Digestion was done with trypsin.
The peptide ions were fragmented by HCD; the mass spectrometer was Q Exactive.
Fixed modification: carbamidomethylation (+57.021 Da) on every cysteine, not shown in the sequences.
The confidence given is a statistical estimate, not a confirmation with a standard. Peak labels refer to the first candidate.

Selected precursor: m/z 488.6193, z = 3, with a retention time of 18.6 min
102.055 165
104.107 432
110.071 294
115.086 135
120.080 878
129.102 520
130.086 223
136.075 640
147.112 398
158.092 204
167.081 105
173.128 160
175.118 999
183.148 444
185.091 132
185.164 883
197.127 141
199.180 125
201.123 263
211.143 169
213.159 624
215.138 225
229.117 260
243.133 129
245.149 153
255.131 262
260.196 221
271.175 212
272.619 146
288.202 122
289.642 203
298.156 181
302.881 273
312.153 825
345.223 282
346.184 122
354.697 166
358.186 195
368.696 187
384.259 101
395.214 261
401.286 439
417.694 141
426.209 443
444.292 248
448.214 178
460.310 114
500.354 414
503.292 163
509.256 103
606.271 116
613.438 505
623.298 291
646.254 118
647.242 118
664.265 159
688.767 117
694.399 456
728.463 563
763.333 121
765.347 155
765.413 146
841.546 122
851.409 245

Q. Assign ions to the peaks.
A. [(175.118, "y1+"), (288.202, "y2+"), (401.286, "y3+"), (500.354, "y4+"), (613.438, "y5+"), (728.463, "y6+"), (841.546, "y7+"), (395.214, "b3+"), (509.256, "b4+"), (255.131, "b4++"), (623.298, "b5+"), (312.153, "b5++"), (368.696, "b6++"), (851.409, "b7+"), (426.209, "b7++"), (158.092, "y1-NH3+"), (271.175, "y2-NH3+"), (384.259, "y3-NH3+"), (606.271, "b5-NH3+"), (417.694, "b7-NH3++"), (110.071, "immonium H")]

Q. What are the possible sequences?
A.
1. TRHNNLDLVIIR, 99%

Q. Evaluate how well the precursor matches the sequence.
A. Calculated m/z: 488.6196; error: -0.5 ppm.